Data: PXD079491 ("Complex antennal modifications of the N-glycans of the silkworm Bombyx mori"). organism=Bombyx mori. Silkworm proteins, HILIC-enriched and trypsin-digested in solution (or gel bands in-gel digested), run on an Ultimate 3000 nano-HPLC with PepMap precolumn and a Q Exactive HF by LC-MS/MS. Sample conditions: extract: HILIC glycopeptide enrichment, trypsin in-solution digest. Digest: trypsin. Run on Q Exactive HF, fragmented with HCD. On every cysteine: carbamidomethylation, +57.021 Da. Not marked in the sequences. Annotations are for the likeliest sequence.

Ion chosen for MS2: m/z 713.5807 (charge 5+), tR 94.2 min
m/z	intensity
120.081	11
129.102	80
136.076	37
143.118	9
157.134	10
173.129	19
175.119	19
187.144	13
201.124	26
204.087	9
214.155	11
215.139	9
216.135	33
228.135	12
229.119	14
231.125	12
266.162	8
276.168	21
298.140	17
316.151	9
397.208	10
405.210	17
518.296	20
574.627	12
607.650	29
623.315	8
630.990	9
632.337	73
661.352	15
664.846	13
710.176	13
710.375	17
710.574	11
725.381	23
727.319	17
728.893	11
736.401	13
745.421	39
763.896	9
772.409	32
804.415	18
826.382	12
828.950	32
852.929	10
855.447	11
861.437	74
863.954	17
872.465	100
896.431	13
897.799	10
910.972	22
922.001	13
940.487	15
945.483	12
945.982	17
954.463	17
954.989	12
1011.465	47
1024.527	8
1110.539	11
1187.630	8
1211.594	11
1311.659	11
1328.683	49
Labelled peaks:
- 175.12: y1 +R
- 276.17: y2 +T
- 405.21: y3 +E
- 518.30: y4 +L
- 632.34: y5 +N
- 745.42: y6 +L
- 1328.68: y11
- 664.85: y11++
- 728.89: y12++ +K
- 772.41: y13++ +S
- 828.95: y14++ +I
- 872.47: y15++ +S
- 922.00: y16++ +V
- 266.16: b2 +KH
- 623.32: b5 +LED
- 736.40: b6 +I
- 896.43: b7 +C
- 1024.53: b8 +K
- 661.35: b11++ +PTV
- 725.38: b12++ +Q
- 804.42: b14++ +TG
- 861.44: b15++ +N
- 574.63: b15+++
- 910.97: b16++ +V
- 607.65: b16+++
- 897.80: b24+++
- 940.49: b25+++ +Q
- 1311.66: y11-NH3
- 763.90: y13-NH3++
- 863.95: y15-NH3++
- 852.93: b15-NH3++
- 945.48: b17-H2O++
- 945.98: b17-NH3++
- 710.18: precursor-NH3^5
- 173.13: internal TV-CO
- 201.12: internal TV
- 216.14: internal SK
- 228.14: internal VQ
- 710.38: precursor-NH3^5 isotope
- 710.57: precursor-NH3^5 2nd isotope
Assignment: KHLEDICKPTVQTGNVSISKPETQQLNLETR [high, 99%]
Formula: C151H255N45O52S
Precursor error: +7.2 ppm
Explained intensity: 69%
Protein: Eukaryotic translation initiation factor 3 subunit A (A0A8R2APM8)
Residues: 205-235
Order taken from the database: K1-H2, L3-D5, P9-V11, T13-G14, P21-Q24
Probably mixed in: DLSVGGAVTQCYR (2+, m/z 713.35): b2 229.12, b3 316.15, y5 727.32, y9 1011.47, y10 1110.54